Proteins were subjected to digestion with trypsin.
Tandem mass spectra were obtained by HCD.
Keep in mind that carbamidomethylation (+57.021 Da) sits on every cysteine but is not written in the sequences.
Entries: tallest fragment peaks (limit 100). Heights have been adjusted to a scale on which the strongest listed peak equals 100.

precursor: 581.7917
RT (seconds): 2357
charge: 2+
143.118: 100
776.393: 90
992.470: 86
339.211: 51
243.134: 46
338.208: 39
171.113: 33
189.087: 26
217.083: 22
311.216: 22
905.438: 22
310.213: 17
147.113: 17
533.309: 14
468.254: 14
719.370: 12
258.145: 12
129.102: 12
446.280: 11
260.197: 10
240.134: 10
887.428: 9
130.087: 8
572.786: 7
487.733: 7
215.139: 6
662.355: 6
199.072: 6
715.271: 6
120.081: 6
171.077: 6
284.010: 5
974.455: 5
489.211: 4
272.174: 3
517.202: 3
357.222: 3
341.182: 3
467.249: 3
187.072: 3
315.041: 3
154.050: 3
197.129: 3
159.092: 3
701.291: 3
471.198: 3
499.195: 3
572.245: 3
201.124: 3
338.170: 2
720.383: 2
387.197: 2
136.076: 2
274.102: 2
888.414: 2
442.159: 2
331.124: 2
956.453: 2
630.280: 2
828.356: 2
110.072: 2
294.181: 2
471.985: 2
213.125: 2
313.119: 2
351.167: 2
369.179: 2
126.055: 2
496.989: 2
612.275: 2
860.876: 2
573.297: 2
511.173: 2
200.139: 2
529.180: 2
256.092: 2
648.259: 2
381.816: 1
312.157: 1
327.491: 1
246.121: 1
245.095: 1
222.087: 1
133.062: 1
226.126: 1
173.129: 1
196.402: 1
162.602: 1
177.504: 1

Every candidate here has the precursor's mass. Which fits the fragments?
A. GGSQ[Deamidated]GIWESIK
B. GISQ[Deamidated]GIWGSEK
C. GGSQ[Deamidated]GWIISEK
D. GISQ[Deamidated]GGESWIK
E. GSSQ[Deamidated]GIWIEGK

(D)
Count of matched b and y ions: 4 for A, 8 for B, 3 for C, 12 for D and 1 for E.

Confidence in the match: secure, 99%
Matched peaks: 143.118 (a(2)), 776.393 (y(7)), 992.470 (y(9)), 171.113 (b(2)), 189.087 (SQ[Deamidated]-CO internal), 217.083 (SQ[Deamidated] internal), 905.438 (y(8)), 147.113 (y(1)), 533.309 (y(4)), 719.370 (y(6)), 258.145 (b(3)), 129.102 (y(1)-H2O), 446.280 (y(3)), 260.197 (y(2)), 240.134 (b(3)-H2O), 887.428 (y(8)-H2O), 130.087 (y(1)-NH3), 572.786 (precursor-H2O++), 487.733 (y(9)-H2O++), 662.355 (y(5)), 199.072 (SQ[Deamidated]-H2O internal), 974.455 (y(9)-H2O), 187.072 (Q[Deamidated]G internal), 159.092 (imm. W), 201.124 (IS internal), 274.102 (SQ[Deamidated]G internal), 888.414 (y(8)-NH3), 331.124 (SQ[Deamidated]GG internal), 630.280 (b(7)), 369.179 (b(4)-H2O), 256.092 (SQ[Deamidated]G-H2O internal), 173.129 (IS-CO internal)